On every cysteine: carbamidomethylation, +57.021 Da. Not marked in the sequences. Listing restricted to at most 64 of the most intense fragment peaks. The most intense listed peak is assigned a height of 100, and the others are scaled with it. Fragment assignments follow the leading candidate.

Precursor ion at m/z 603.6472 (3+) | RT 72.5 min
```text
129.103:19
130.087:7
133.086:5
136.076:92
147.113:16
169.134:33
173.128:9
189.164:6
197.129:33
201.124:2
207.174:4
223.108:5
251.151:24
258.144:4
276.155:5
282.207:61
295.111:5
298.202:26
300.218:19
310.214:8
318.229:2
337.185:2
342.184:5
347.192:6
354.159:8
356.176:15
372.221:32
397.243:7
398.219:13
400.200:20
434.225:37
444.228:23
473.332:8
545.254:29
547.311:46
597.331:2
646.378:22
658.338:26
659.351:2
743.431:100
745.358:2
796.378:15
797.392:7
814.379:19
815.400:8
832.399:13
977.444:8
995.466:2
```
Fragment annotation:
m/z 147.11: y1
m/z 276.16: y2
m/z 347.19: y3
m/z 434.23: y4
m/z 547.31: y5
m/z 646.38: y6
m/z 743.43: y7
m/z 372.22: y7++
m/z 251.15: b2
m/z 398.22: b3
m/z 545.25: b4
m/z 658.34: b5
m/z 832.40: b7
m/z 995.47: b8
m/z 129.10: y1-H2O
m/z 130.09: y1-NH3
m/z 258.14: y2-H2O
m/z 169.13: internal PV-CO
m/z 173.13: internal LS-CO
m/z 197.13: internal PV
m/z 201.12: internal LS
m/z 295.11: internal FM(ox)
m/z 310.21: internal PVI
m/z 397.24: internal PVIS
m/z 136.08: immonium Y
Hits:
* IHFM(ox)LSSYAPVISAEK (confidence 0.99)
Mods: oxidation on M4
Molecular formula: C83H129N19O24S
Intensity explained: 69%
Backbone bonds with an ion: 13 of 15
Observed mass: 1807.920 Da

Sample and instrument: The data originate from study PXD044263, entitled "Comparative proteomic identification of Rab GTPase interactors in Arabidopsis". Source organism: Arabidopsis thaliana. Experimental condition: strain: Col-0; material: roots; treatment: naphthyl acetic acid; dose: 5 µM; time: 3 days after treatment (17 days growth); medium: 0.3x Murashige and Skoog, 1% sucrose, liquid; extract: anti-GFP co-immunoprecipitation of crosslinked microsomes. Digestion: trypsin. Spectra from Q Exactive.